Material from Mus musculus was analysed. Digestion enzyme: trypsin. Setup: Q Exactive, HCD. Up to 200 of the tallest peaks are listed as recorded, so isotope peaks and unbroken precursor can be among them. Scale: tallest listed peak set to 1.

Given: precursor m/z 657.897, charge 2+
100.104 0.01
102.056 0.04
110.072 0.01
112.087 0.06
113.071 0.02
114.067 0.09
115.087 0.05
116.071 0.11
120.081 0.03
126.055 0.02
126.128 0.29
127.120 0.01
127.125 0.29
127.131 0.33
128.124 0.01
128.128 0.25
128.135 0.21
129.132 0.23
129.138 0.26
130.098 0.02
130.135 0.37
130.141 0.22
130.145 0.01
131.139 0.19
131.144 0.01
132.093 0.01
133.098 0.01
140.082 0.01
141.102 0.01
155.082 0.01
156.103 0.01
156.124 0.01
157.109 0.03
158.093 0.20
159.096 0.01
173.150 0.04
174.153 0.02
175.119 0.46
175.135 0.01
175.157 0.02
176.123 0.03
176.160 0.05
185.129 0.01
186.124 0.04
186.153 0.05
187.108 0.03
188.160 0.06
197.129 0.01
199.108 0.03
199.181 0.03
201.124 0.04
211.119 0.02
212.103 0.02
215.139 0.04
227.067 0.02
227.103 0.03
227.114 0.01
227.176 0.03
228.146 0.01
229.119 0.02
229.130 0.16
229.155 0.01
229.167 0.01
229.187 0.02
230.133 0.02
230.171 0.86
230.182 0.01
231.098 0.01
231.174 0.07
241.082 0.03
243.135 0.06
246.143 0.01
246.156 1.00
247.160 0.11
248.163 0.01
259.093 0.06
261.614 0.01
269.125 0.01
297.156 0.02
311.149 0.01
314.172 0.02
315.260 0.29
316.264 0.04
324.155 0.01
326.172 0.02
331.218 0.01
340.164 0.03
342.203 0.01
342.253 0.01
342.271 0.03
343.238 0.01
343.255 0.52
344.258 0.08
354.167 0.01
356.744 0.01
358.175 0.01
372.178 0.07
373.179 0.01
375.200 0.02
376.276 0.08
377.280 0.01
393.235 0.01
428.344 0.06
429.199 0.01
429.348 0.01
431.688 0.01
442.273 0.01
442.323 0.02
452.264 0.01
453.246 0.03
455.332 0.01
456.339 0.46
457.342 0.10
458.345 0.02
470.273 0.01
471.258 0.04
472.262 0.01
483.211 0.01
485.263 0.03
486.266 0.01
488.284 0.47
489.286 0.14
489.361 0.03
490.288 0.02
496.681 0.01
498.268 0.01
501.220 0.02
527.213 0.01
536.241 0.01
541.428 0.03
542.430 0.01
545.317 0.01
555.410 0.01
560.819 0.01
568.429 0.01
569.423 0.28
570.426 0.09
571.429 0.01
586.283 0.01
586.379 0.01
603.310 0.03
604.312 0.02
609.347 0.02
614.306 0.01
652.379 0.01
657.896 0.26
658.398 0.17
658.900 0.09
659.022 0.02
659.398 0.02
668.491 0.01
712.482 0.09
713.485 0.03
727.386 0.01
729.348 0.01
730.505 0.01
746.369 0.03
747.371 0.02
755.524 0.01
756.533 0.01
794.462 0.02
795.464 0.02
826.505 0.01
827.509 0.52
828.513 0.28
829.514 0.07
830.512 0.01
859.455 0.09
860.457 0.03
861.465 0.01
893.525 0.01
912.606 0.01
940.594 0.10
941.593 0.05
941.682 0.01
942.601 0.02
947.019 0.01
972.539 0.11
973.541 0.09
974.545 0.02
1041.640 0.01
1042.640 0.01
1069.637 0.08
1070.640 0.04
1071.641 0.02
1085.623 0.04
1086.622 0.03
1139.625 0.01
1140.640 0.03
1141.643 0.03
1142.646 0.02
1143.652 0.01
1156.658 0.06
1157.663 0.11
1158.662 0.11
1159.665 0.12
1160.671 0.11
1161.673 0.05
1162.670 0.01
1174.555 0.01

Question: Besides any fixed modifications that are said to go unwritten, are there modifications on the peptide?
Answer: Yes (a TMT 6/10/11-plex tag on the N-terminus and methylation on E4).

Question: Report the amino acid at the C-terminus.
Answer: Arginine, symbol R.

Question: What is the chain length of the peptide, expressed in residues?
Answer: A total of 9 residues.

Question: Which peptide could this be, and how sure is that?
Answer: [TMT6plex]-LLIE[Methyl]DLEAR 90%

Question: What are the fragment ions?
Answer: 246.156 y2; 230.171 tag ion; 827.509 b5; 343.255 b1; 488.284 y4; 456.339 b2; 175.119 y1; 130.135 tag reporter; 127.131 tag reporter; 315.260 a1; 126.128 tag reporter; 127.125 tag reporter; 828.513 b5 13C; 569.423 b3; 129.138 tag reporter; 657.896 precursor(2+); 128.128 tag reporter; 129.132 tag reporter; 130.141 tag reporter; 128.135 tag reporter; 158.093 y1-17; 131.139 tag reporter; 658.398 precursor(2+) 13C; 229.130 y2-17; 489.286 y4 13C; 247.160 y2 13C; 972.539 y8; 457.342 b2 13C; 940.594 b6; 859.455 y7; 570.426 b3 13C; 712.482 b4; 973.541 y8 13C; 658.900 precursor(2+) 13C2; 1069.637 b7; 344.258 b1 13C; 829.514 b5 13C2; 231.174 tag ion 13C; 372.178 int IE[Methyl]D; 112.087 imm. R-17; 428.344 a2; 259.093 int E[Methyl]D; 243.135 int LE; 941.593 b6 13C; 201.124 int DL-28; 102.056 imm. E; 316.264 a1 13C; 1070.640 b7 13C; 215.139 int LE-28; 471.258 y4-17; 176.123 y1 13C; 746.369 y6; 860.457 y7 13C; 157.109 y1-18; 199.181 int LI-28; 541.428 a3; 713.485 b4 13C; 603.310 y5; 227.176 int LI; 485.263 int LIE[Methyl]D; 241.082 int E[Methyl]D-18; 229.119 int DL; 314.172 int LEA; 490.288 y4 13C2; 659.398 precursor(2+) 13C3; 747.371 y6 13C; 375.200 y3; 974.545 y8 13C2; 458.345 b2 13C2; 942.601 b6 13C2; 1071.641 b7 13C2; 604.312 y5 13C; 501.220 int E[Methyl]DLE; 358.175 y3-17; 542.430 a3 13C; 861.465 y7 13C2; 571.429 b3 13C2; 1041.640 a7; 354.167 int IE[Methyl]D-18; 729.348 y6-17; 228.146 y2-18; 127.120 tag reporter; 429.348 a2 13C; 486.266 int LIE[Methyl]D 13C; 470.273 y4-18; 159.096 y1-17 13C; 1042.640 a7 13C; 586.283 y5-17; 429.199 int DLEA; 373.179 int IE[Methyl]D 13C; 231.098 int E[Methyl]D-28; 472.262 y4-17 13C; 130.145 tag reporter; 131.144 tag reporter; 248.163 y2 13C2; 830.512 b5 13C3; 128.124 tag reporter

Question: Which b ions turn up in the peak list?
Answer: b1, b2, b3, b4, b5, b6 and b7.

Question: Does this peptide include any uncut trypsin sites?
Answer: No site was missed.

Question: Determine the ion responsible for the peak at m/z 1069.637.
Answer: m/z 1069.637 is due to b7, that is, the first 7 residues (LLIEDLE), charge 1+.

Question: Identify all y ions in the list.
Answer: y1, y2, y3, y4, y5, y6, y7 and y8.